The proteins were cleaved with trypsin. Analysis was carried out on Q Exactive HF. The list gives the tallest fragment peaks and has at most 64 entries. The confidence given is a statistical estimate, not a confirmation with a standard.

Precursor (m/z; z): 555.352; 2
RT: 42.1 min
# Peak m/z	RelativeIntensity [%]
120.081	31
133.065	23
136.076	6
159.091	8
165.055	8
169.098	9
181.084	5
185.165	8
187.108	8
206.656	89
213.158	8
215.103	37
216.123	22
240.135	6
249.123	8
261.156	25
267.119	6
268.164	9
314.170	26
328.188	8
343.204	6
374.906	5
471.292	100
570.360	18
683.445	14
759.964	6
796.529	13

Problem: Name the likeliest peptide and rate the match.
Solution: VDVLLVPIGGK (99%)

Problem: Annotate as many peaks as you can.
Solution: 261.156 [y3] | 471.292 [y5] | 570.360 [y6] | 683.445 [y7] | 796.529 [y8] | 215.103 [b2] | 314.170 [b3] | 187.108 [a2] | 185.165 [int(VL-28)] | 213.158 [int(VL)] | 268.164 [int(PIG)] | 328.188 [int(DVL)]

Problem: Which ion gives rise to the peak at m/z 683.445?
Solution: The peak at m/z 683.445 comes from y7, that is, the last 7 residues (LVPIGGK), charge 1+.

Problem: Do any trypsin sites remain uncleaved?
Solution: No.

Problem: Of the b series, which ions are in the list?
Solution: b2 and b3.

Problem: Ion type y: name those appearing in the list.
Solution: y3, y5, y6, y7 and y8.